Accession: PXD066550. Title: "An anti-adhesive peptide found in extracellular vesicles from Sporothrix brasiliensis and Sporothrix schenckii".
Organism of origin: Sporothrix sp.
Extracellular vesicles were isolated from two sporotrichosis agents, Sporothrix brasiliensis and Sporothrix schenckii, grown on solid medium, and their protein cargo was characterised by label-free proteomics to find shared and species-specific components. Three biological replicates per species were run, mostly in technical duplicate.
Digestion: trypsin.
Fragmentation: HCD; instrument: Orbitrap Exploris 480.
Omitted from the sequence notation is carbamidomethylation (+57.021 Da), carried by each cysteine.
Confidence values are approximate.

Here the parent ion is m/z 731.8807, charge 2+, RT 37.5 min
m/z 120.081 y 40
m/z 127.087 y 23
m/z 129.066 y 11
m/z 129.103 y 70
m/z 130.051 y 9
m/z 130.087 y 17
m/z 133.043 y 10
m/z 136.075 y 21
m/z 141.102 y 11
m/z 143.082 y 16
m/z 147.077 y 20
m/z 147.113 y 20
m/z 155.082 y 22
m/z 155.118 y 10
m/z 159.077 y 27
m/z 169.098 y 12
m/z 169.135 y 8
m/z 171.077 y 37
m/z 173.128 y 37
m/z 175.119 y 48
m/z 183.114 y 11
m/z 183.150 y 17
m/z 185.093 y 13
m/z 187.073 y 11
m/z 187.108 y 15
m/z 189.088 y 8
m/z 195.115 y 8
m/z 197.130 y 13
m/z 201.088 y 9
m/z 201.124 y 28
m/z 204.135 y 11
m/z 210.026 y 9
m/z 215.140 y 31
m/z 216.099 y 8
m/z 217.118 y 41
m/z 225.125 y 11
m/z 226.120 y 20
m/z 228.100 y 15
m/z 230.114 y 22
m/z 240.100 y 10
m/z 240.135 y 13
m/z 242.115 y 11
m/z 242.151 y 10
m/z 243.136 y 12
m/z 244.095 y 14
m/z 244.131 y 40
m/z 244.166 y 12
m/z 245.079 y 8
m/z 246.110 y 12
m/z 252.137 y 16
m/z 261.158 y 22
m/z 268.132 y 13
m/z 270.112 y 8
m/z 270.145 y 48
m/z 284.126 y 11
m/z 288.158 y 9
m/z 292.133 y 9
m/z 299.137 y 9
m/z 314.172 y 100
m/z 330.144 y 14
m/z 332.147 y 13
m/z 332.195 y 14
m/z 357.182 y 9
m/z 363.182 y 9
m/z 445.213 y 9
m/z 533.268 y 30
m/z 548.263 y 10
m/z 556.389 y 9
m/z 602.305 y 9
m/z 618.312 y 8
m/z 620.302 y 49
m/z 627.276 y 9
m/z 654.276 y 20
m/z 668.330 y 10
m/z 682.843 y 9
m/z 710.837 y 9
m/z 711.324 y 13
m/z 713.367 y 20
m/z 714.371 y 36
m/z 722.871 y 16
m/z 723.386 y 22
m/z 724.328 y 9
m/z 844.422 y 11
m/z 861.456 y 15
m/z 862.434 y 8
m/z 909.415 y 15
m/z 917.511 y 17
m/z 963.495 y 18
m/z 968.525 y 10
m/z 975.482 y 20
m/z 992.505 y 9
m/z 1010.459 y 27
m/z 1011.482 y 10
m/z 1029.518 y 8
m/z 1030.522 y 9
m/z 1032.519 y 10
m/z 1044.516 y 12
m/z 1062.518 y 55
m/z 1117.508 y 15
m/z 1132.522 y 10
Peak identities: [(147.113, "y1"), (204.135, "y2"), (261.158, "y3"), (332.195, "y4"), (533.268, "y7"), (620.302, "y8"), (861.456, "y10"), (975.482, "y11"), (1062.518, "y12"), (201.124, "b2"), (288.158, "b3"), (602.305, "b6"), (1044.516, "b11"), (129.103, "y1-H2O"), (130.087, "y1-NH3"), (187.108, "y2-NH3"), (244.131, "y3-NH3"), (844.422, "y10-NH3"), (183.114, "b2-H2O"), (270.145, "b3-H2O"), (173.128, "a2"), (722.871, "precursor-H2O++"), (216.099, "GSA internal"), (330.144, "SNQ internal")]
Matches:
  LSSISNQLSGGSAGGK (near certain)
Mods: none
Molecular formula: C59H103N19O24
Calculated mass: 1461.7423 Da
Precursor error: +3.1 ppm
Intensity explained: 32%